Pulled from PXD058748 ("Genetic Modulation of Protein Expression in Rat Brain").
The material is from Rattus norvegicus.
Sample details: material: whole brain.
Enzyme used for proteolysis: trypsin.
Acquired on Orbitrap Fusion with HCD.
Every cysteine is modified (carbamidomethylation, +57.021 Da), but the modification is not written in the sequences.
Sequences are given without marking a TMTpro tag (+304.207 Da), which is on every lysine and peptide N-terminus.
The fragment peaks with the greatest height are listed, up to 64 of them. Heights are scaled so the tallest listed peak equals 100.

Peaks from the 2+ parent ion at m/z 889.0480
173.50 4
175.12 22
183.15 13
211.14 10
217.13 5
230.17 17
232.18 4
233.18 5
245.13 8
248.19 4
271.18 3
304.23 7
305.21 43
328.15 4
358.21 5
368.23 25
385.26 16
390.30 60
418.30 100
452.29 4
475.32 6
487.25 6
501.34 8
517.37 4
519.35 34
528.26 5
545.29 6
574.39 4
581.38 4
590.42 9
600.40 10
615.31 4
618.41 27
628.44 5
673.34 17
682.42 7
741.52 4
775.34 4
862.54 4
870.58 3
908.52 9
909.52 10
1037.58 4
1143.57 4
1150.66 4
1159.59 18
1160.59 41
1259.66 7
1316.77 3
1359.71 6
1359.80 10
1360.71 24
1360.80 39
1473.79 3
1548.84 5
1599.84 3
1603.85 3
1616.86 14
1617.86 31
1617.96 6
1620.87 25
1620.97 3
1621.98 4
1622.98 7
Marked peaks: 175.12 -> y1 | 271.18 -> y2-NH3 | 305.21 -> tag ion | 328.15 -> internal PET | 368.23 -> y3-NH3 | 385.26 -> y3 | 390.30 -> a1 | 418.30 -> b1 | 452.29 -> internal PLLQ | 581.38 -> y5 | 628.44 -> b3 | 682.42 -> y6 | 741.52 -> b4 | 908.52 -> y8 | 1359.80 -> y12
Proposed peptide: LPLLQPETPVPLR, almost certain, 99%
Error: -1.1 ppm
Intensity explained: 39%
Looks chimeric with: ITVPFLEQCPIR, charge 2, m/z 889.00; its peaks: 519.35 -> b2 | 545.29 -> y4 | 618.41 -> b3 | 673.34 -> y5 | 862.54 -> b5 | 1159.59 -> y9 | 1359.71 -> y11